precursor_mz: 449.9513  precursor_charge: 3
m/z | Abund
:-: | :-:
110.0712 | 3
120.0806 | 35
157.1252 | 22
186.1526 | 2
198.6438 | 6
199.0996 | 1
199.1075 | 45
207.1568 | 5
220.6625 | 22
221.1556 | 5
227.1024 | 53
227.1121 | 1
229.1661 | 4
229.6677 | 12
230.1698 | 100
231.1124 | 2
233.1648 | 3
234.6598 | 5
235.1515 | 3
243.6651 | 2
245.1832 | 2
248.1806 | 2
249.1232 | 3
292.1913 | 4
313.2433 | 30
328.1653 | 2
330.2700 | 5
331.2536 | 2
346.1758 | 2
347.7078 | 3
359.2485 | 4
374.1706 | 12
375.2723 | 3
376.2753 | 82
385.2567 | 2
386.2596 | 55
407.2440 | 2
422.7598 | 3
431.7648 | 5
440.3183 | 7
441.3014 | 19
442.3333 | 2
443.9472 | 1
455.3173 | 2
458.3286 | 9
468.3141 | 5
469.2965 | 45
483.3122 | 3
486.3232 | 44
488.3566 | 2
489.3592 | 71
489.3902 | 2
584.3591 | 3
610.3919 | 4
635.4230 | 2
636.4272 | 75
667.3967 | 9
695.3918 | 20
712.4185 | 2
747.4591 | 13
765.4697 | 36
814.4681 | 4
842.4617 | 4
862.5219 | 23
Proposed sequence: QK[TMT6plex]PEFLK[TMT6plex]
Confidence: 99%
Other contenders: none
Modified residues: a TMT 6/10/11-plex tag on K2 and a TMT 6/10/11-plex tag on K7
Elemental formula: C58[13C]8H108N12[15N]2O15
Monoisotopic mass: 1346.8328 Da
Error: -0.5 ppm
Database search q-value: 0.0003
Peak identities: imm(F) at 120.08, internal PE-CO at 199.11, internal PE at 227.10, intact tag at 230.17, b2-H2O++ at 234.66, b2-NH3++ at 235.15, b2++ at 243.67, y2++ at 245.18, b3++ at 292.19, b4-H2O++ at 347.71, y1-NH3+ at 359.25, internal PEF at 374.17, y1+ at 376.28, y5-H2O++ at 422.76, y5++ at 431.76, p-H2O+++ at 443.95, internal K[TMT6plex]P at 455.32, a2+ at 458.33, b2-H2O+ at 468.31, b2-NH3+ at 469.30, b2+ at 486.32, y2+ at 489.36, internal K[TMT6plex]PE at 584.36, y6++ at 610.39, y3+ at 636.43, b4-NH3+ at 695.39, b4+ at 712.42, y4-H2O+ at 747.46, y4+ at 765.47, b5-NH3+ at 842.46, y5+ at 862.52

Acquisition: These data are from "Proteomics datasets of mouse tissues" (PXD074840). The sample material stems from Mus musculus. The sample: strain: C57BL/6N; sex: male and female mixed in TMT set. For digestion, trypsin was used. For these measurements the instrument was Orbitrap Exploris 240 and fragmentation was done by HCD.